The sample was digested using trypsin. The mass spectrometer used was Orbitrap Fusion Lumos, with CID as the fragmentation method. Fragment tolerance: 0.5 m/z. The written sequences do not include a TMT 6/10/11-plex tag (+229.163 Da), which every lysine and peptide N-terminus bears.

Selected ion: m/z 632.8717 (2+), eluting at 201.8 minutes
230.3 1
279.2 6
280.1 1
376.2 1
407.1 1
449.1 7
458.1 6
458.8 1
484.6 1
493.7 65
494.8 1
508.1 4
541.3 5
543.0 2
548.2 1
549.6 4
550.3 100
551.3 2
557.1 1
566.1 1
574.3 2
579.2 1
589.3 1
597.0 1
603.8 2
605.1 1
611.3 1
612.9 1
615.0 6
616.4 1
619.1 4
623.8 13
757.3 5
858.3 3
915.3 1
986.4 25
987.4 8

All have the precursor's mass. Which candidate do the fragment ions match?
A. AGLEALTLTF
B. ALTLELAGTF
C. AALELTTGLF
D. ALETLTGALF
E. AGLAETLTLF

Answer: D
The counts of b and y ions that match are 0 for A, 2 for B, 2 for C, 8 for D and 3 for E.

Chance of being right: 0.99
Assigned peaks: 279.2 [y2], 508.1 [y5], 623.8 [precursor-H2O++], 757.3 [b5], 858.3 [b6], 915.3 [b7], 986.4 [b8], 987.4 [b8 iso1]